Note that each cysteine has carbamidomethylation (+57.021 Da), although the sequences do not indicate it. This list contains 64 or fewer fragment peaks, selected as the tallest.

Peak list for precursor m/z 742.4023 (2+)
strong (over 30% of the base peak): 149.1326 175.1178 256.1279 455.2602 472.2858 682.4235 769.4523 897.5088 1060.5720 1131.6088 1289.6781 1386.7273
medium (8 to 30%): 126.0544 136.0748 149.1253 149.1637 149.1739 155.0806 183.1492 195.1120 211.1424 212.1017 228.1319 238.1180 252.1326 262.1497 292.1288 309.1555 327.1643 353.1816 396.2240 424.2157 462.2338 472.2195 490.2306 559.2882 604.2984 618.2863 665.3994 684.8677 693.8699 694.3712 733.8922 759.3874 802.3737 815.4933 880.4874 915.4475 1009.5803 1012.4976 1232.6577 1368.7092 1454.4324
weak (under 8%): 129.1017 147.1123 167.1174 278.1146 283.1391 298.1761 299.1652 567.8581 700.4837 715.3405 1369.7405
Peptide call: PPGTAYQSPLPLSR
Estimated probability: 0.90
Alternative assignments: none
Molecular formula: C67H106N18O20; Monoisotopic mass: 1482.7831 Da; Precursor mass error: +4.7 ppm; Share of listed intensity explained: 77%; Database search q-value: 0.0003; Protein's organism: Homo sapiens; Neutral mass: 1482.790 Da; Cleavage: one end was not made by the enzyme; Residues the ladder does not order: P9-L10, P11-L12
Peak assignments:
imm(Y): 136.0748
int(PG): 155.0806
a2: 167.1174
y1: 175.1178
int(PL-CO): 183.1492
b2: 195.1120
int(PL): 211.1424
int(PGT-H2O): 238.1180
b3: 252.1326
int(PGT): 256.1279
y2: 262.1497
int(YQ): 292.1288
int(SPL): 298.1761
int(PGTA): 327.1643
b4: 353.1816
a5: 396.2240
b5: 424.2157
y4-NH3: 455.2602
y4: 472.2858
int(PGTAY): 490.2306
int(PGTAYQ): 618.2863
y6-NH3: 665.3994
y6: 682.4235
y13-H2O++: 684.8677
y13++: 693.8699
y13++ M+1: 694.3712
b7: 715.3405
y7: 769.4523
b8: 802.3737
y8-NH3: 880.4874
y8: 897.5088
b10: 1012.4976
y9: 1060.5720
y10: 1131.6088
y11: 1232.6577
y12: 1289.6781
y13-H2O: 1368.7092
y13: 1386.7273

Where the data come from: Sample organism: Homo sapiens. Experimental condition: material: retinal pigment epithelium, organelle-enriched fraction; clinical group: early AMD (Minnesota Grading System stage 2). Enzyme: trypsin. The experiment used Orbitrap Fusion Lumos as its mass spectrometer.